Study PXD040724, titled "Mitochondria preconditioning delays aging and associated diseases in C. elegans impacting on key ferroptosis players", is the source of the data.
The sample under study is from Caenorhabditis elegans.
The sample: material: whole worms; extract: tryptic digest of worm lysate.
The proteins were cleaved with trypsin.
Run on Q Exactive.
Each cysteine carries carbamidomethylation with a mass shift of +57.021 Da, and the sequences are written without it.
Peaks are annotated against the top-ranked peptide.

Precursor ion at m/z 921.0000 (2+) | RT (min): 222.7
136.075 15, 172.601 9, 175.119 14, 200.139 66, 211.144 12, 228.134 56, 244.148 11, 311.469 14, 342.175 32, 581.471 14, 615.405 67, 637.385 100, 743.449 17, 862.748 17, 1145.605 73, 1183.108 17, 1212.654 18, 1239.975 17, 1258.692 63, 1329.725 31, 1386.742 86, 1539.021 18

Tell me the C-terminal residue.
Arginine (R)

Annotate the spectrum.
175.12 [y1+ +R], 743.45 [y6+], 1145.61 [y9+ +ECL], 1258.69 [y10+ +I], 1329.73 [y11+ +A], 1386.74 [y12+ +G], 228.13 [b2+ +NI], 342.18 [b3+ +N], 200.14 [a2+]

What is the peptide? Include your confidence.
  NINLGAIECLLENLVR | 99%

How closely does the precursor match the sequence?
Taking 921.0011 as the calculated m/z, the error equals -1.2 ppm.

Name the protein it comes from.
Serine/threonine-protein phosphatase 6 regulatory subunit (saps-1, B2D6K9), residues 158 to 173.